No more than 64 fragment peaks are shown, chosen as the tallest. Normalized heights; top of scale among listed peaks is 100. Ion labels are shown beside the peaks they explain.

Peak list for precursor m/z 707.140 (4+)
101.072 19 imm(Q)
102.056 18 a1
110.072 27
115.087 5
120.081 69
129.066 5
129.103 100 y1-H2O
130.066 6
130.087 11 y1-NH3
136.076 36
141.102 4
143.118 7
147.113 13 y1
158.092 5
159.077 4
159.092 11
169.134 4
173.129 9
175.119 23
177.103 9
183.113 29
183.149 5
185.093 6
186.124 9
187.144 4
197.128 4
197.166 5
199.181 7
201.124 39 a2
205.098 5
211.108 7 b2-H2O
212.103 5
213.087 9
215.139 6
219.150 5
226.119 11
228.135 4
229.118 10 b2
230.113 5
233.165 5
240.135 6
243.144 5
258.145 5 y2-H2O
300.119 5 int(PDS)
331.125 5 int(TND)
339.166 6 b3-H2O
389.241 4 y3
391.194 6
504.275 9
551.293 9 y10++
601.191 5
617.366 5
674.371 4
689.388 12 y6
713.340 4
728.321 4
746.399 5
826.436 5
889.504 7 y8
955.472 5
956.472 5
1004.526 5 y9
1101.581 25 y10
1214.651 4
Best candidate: EVQTNDLKEVVNKLIPDSIGKDIEK with an M+1 precursor
Confidence: 0.90
Also possible: none close
Modifications: none
Calculated monoisotopic mass: 2823.5230 Da
Intensity explained: 42%
Cleavages seen: 7 of 24
Taxon: Homo sapiens
Neutral mass: 2824.531 Da (M+1 peak)
Order taken from the database: E1-V2, Q3-I15, S18-I19, G20-D22, I23-E24

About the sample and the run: The biological material was derived from Homo sapiens. The sample: material: peripheral blood mononuclear cells; treatment: untreated control; extract: nuclear proteins; method: Q Exactive LC-MS/MS. The proteins were cleaved with trypsin. Acquired with HCD fragmentation.